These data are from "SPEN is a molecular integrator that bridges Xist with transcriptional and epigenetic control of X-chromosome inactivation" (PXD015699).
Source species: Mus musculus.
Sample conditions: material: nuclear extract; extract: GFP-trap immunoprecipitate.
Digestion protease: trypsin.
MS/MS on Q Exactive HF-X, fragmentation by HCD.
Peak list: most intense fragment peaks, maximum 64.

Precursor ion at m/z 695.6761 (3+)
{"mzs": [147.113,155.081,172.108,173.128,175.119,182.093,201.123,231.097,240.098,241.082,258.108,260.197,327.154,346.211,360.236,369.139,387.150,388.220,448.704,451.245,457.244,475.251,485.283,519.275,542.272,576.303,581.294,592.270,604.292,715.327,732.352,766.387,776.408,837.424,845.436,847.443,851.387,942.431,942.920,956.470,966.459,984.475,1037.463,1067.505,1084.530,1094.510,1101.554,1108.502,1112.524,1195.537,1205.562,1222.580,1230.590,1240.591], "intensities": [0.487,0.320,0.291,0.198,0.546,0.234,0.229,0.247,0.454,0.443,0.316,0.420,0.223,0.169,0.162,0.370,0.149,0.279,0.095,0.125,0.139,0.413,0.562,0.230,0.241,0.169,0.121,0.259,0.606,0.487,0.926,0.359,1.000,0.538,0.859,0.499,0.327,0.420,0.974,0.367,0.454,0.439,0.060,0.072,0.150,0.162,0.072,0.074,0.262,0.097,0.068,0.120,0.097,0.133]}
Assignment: EEQQRLAEQQLQEEQAK (prob. 98%)
Modifications: none | Formula: C85H141N27O34 | Calculated mass: 2084.0134 Da | Precursor error: -3.3 ppm | Cleavages seen: 10 of 16 | Species: Mus musculus | Observed mass: 2084.006 Da | Stretches of unproven order: E1-Q3, Q4-A7, Q15-A16
What each peak is: y_1 = 147.113, y_2-NH3 = 201.123, a_2 = 231.097, internal EQ-H2O = 240.098, b_2-H2O = 241.082, internal EQ = 258.108, b_5-H2O++ = 327.154, y_3 = 346.211, b_3-H2O = 369.139, b_3 = 387.150, y_4-H2O = 457.244, y_4 = 475.251, y_9-H2O++ = 542.272, y_5 = 604.292, y_6-NH3 = 715.327, y_6 = 732.352, b_6-H2O = 766.387, b_7-H2O = 837.424, y_7 = 845.436, y_8-NH3 = 956.470, b_8-H2O = 966.459, b_8 = 984.475, y_9-NH3 = 1084.530, y_9 = 1101.554, b_9 = 1112.524, b_10-H2O = 1222.580, y_10 = 1230.590, b_10 = 1240.591